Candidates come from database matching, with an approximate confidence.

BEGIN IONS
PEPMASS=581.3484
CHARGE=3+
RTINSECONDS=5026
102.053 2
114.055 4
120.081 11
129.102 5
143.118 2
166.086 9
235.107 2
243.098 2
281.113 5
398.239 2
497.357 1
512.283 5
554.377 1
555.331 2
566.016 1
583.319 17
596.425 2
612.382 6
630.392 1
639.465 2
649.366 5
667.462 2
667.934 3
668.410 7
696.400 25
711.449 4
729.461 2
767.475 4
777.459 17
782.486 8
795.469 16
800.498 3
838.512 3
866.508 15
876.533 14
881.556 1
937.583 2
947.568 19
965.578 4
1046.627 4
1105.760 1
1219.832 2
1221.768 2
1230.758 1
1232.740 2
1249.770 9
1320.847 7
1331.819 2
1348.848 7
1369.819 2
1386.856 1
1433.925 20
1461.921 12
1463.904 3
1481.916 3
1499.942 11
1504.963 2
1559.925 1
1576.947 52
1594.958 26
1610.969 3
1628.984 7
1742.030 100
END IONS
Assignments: 102.053 immonium E, 114.055 b1, 120.081 immonium F, 166.086 y1, 243.098 b2, 281.113 y2, 398.239 b7(2+), 497.357 int. KRVI, 512.283 b4, 583.319 b5, 649.366 y5, 668.410 a6, 696.400 b6, 767.475 a7, 777.459 y6, 795.469 b7, 838.512 a8, 866.508 b8, 876.533 y7, 937.583 a9, 947.568 y8, 965.578 b9, 1046.627 y9, 1230.758 y11, 1232.740 b11-17, 1249.770 b11, 1320.847 a12, 1331.819 b12-17, 1348.848 b12, 1369.819 y12-17, 1386.856 y12, 1433.925 a13, 1461.921 b13, 1481.916 y13-18, 1499.942 y13, 1559.925 b14-17, 1576.947 b14, 1610.969 y14-18, 1628.984 y14, 1742.030 precursor
Proposed peptide: [Acetyl]-AELRALVAVKRVIDF 99%
Modified residues: acetylation on the N-terminus
Elemental formula: C80H136N22O21
Calculated mass: 1741.0250 Da
Residues the ladder does not order: none

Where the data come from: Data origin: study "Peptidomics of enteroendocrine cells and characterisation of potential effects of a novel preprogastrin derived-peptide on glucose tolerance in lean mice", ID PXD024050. Source species: Mus musculus. Protease treatment was omitted before the peptides were measured. Acquisition instrument: Q Exactive.